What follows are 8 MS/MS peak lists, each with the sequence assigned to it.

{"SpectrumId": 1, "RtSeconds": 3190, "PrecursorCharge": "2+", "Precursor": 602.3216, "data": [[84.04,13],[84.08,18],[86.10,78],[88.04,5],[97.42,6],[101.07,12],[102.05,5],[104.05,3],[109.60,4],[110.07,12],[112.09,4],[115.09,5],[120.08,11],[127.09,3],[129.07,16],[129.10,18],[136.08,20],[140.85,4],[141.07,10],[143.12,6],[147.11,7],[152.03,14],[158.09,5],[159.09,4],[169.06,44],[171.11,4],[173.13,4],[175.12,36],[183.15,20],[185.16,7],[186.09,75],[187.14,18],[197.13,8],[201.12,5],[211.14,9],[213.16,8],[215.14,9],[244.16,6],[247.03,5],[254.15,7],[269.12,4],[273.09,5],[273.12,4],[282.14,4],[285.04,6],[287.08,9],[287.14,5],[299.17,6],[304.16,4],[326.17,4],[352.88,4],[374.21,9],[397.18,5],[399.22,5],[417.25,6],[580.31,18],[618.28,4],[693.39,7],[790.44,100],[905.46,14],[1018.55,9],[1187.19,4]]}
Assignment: GQLDPIYIER (confidence 99%)
Mods: none; Molecular formula: C54H86N14O17; Intensity explained: 66%; Bond coverage: 8 of 9; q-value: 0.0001
Identified fragments:
175.12 y1+
304.16 y2+
417.25 y3+
580.31 y4+
693.39 y5+
790.44 y6+
905.46 y7+
1018.55 y8+
186.09 b2+
299.17 b3+
287.14 y2-NH3+
169.06 b2-NH3+
282.14 b3-NH3+
397.18 b4-NH3+
158.09 a2+
183.15 int PI-CO
211.14 int PI
326.17 int LDP
374.21 int PIY
84.04 imm. E-H2O
86.10 imm. L/I
88.04 imm. D
101.07 imm. Q
102.05 imm. E
112.09 imm. R-NH3
136.08 imm. Y

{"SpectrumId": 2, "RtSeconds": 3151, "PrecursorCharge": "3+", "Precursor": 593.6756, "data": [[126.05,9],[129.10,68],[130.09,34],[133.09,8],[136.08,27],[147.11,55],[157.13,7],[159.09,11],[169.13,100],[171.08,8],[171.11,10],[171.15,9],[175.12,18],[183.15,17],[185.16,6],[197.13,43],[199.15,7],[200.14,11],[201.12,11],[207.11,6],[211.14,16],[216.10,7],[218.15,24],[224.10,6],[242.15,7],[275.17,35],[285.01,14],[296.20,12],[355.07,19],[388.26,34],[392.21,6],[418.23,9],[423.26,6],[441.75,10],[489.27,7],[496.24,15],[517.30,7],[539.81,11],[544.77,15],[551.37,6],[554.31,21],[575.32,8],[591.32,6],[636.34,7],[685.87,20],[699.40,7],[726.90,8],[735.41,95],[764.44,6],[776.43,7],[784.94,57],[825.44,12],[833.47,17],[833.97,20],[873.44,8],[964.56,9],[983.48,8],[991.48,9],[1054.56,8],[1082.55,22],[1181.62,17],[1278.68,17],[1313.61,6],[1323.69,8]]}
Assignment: IPVVVRLEGNNAELGAK (confidence 99%)
Mods: none; Molecular formula: C78H135N23O24; Intensity explained: 51%; Bond coverage: 11 of 16; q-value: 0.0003
Identified fragments:
147.11 y1+
218.15 y2+
275.17 y3+
388.26 y4+
517.30 y5+
873.44 y9+
636.34 y12++
685.87 y13++
735.41 y14++
784.94 y15++
833.47 y16++
211.14 b2+
129.10 y1-H2O+
130.09 y1-NH3+
200.14 y2-H2O+
201.12 y2-NH3+
726.90 y14-NH3++
776.43 y15-NH3++
183.15 a2+
242.15 int LGA
296.20 int PVV
551.37 int PVVVR
833.97 y16++ M+1

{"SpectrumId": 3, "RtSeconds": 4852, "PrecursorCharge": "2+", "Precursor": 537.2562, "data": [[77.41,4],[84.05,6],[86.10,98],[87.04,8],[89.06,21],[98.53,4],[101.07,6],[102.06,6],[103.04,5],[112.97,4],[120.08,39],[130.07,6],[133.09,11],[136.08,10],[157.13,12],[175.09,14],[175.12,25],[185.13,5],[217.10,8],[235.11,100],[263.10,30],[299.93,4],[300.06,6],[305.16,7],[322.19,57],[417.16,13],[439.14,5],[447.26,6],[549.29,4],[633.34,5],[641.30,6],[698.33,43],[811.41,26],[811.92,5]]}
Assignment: DFLGGFDFR (confidence 99%)
Mods: none; Molecular formula: C51H68N12O14; Intensity explained: 71%; Bond coverage: 5 of 8; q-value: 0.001
Identified fragments:
175.12 y1+
322.19 y2+
641.30 y5+
698.33 y6+
811.41 y7+
263.10 b2+
305.16 y2-NH3+
235.11 a2+
86.10 imm. L/I
120.08 imm. F

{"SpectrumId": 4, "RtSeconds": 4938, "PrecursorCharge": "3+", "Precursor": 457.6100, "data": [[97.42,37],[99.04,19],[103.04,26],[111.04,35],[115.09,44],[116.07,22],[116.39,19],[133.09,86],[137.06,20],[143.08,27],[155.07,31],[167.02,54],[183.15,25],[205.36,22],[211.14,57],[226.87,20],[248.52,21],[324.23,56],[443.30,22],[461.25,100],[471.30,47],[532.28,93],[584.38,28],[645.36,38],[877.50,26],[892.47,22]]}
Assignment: AAPLIFLIAGTGAR (confidence 90%)
Mods: none; Molecular formula: C64H107N17O16; Intensity explained: 43%; Bond coverage: 4 of 13; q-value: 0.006
Identified fragments:
461.25 y5+
532.28 y6+
645.36 y7+
143.08 b2+
115.09 a2+
324.23 int PLI
471.30 int PLIF
584.38 int PLIFL

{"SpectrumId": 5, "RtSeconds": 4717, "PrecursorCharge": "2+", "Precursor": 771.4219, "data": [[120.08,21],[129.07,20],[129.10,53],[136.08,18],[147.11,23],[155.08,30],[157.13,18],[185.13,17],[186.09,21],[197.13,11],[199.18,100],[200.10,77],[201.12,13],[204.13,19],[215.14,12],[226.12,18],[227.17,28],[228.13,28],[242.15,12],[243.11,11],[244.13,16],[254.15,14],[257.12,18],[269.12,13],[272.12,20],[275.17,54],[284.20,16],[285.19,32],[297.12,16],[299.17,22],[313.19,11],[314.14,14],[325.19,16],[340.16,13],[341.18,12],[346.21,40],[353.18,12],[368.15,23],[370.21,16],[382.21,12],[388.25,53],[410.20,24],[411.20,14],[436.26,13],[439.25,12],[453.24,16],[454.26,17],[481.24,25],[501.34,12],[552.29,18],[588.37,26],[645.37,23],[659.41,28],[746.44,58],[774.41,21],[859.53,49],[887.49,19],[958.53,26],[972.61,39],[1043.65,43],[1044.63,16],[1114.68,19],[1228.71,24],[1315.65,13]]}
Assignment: LIGADNAIEWIAAGK (confidence 99%)
Mods: none; Molecular formula: C70H112N18O21; Intensity explained: 36%; Bond coverage: 10 of 14; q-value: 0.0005
Identified fragments:
147.11 y1+
204.13 y2+
275.17 y3+
346.21 y4+
645.37 y6+
774.41 y7+
887.49 y8+
958.53 y9+
1315.65 y13+
227.17 b2+
284.20 b3+
129.10 y1-H2O+
199.18 a2+
200.10 int AAG
242.15 int IGA
299.17 int NAI
313.19 int IAAG

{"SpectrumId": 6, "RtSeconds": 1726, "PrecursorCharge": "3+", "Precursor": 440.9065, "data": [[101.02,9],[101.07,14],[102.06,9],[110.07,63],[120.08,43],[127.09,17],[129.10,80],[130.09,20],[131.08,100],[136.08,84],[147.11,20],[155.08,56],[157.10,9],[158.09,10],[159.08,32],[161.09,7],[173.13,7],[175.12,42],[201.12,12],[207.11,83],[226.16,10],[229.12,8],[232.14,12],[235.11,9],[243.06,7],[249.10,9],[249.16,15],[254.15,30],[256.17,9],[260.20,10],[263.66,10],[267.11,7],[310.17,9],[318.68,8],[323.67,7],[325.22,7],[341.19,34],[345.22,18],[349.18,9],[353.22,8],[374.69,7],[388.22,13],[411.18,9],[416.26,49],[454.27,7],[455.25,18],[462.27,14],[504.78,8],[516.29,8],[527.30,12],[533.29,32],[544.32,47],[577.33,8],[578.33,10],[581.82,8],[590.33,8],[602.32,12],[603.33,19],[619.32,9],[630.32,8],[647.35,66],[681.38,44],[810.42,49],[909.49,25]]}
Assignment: SAPGVVEHQALGR (confidence 99%)
Mods: none; Molecular formula: C56H93N19O18; Intensity explained: 62%; Bond coverage: 11 of 12; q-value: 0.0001
Identified fragments:
175.12 y1+
232.14 y2+
345.22 y3+
416.26 y4+
544.32 y5+
681.38 y6+
341.19 y6++
810.42 y7+
909.49 y8+
455.25 y8++
504.78 y9++
533.29 y10++
581.82 y11++
388.22 y11+++
159.08 b2+
158.09 y1-NH3+
527.30 y5-NH3+
131.08 a2+
127.09 int PG-CO
129.10 int GV-CO
155.08 int PG
157.10 int GV
201.12 int VE-CO
229.12 int VE
249.10 int EH-H2O
254.15 int PGV
256.17 int GVV
267.11 int EH
353.22 int PGVV
619.32 int PGVVEH
101.07 imm. Q
102.06 imm. E
110.07 imm. H

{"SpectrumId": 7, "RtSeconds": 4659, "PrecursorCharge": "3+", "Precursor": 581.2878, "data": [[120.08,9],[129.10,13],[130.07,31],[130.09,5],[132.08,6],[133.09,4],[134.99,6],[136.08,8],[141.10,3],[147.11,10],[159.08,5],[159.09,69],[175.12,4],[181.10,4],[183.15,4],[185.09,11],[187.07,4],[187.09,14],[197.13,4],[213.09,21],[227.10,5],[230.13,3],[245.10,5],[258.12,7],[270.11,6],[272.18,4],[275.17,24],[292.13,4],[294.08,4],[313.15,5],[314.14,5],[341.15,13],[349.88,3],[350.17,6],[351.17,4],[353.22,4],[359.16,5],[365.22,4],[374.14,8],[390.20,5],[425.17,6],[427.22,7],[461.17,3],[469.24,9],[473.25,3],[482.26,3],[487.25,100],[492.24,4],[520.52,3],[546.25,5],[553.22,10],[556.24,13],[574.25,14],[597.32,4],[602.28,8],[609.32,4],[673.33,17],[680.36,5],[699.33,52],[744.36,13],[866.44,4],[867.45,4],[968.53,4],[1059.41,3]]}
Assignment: M[Oxidation]PESLVAWLPDPDGAK (confidence 99%)
Mods: oxidation on M1; Molecular formula: C78H120N18O25S; Intensity explained: 77%; Bond coverage: 12 of 15; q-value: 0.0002
Identified fragments:
147.11 y1+
275.17 y3+
390.20 y4+
487.25 y5+
602.28 y6+
699.33 y7+
350.17 y7++
245.10 b2+
374.14 b3+
461.17 b4+
574.25 b5+
673.33 b6+
744.36 b7+
129.10 y1-H2O+
130.09 y1-NH3+
187.09 y4-NH3++
469.24 y5-H2O+
181.10 b2-CH4SO+
556.24 b5-H2O+
609.32 b6-CH4SO+
680.36 b7-CH4SO+
866.44 b8-CH4SO+
546.25 a5+
185.09 int PD-CO
213.09 int PD
227.10 int PE
230.13 int AW-CO
258.12 int AW
270.11 int PDG
314.14 int PES
341.15 int PDGA
425.17 int PDPD
427.22 int PESL
553.22 int PDPDGA
159.09 imm. W
867.45 b8-CH4SO+ M+1

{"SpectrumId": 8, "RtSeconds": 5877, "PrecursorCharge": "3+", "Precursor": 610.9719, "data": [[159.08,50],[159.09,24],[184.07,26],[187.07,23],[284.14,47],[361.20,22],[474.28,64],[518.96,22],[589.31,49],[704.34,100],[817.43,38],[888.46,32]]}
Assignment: DAPWLTSTAALDDLWR (confidence 90%)
Mods: none; Molecular formula: C83H123N21O26; Intensity explained: 90%; Bond coverage: 7 of 15; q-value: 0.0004
Identified fragments:
361.20 y2+
474.28 y3+
589.31 y4+
704.34 y5+
817.43 y6+
888.46 y7+
187.07 b2+
159.08 a2+
284.14 int PW
159.09 imm. W

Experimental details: The digest was prepared with trypsin. MS/MS on Q Exactive, fragmentation by HCD.